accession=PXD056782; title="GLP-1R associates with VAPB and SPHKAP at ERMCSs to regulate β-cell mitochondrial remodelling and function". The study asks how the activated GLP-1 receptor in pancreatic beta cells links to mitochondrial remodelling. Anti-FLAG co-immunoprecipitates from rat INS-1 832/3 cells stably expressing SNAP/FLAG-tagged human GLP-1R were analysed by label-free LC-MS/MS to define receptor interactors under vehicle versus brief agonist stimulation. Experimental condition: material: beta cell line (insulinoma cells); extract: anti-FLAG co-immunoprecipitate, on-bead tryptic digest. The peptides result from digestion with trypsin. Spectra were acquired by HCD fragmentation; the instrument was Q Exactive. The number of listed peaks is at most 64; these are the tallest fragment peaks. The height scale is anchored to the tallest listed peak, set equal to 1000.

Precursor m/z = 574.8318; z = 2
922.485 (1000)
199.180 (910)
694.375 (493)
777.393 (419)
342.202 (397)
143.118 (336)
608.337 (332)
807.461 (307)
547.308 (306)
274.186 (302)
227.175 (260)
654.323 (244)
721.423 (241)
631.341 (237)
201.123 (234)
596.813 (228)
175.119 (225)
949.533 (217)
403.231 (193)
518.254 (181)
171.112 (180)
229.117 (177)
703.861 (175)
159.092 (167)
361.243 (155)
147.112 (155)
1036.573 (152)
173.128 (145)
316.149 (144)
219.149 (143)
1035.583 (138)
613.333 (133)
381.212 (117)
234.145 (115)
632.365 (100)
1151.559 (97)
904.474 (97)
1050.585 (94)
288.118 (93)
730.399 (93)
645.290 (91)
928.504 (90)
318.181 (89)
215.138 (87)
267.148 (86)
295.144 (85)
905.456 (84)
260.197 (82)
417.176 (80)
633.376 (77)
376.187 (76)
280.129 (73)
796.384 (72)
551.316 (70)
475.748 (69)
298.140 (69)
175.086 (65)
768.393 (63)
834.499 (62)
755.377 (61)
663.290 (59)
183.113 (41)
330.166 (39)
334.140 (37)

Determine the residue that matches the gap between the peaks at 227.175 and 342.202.
Taking the difference yields 115.027, in agreement with aspartate (D), residue mass 115.027.

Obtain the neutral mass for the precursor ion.
Using (m/z − 1.00728) × 2, the mass is 1147.649 Da.

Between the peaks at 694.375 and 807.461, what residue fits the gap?
The spacing comes out at 113.086. That corresponds to leucine or isoleucine (L/I), residue mass 113.084.

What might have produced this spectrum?
LLDLFGETLK, confident, 99%

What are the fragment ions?
y1 (147.112), a2 (199.180), b2 (227.175), y2 (260.197), GET internal (288.118), LFG internal (318.181), FGE internal (334.140), b3 (342.202), y3 (361.243), DLF internal (376.187), y5 (547.308), y6 (694.375), y7 (807.461), y8-18 (904.474), y8-17 (905.456), y8 (922.485)

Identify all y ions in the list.
y1, y2, y3, y5, y6, y7 and y8.

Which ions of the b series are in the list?
b2 and b3.

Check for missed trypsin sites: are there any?
Zero.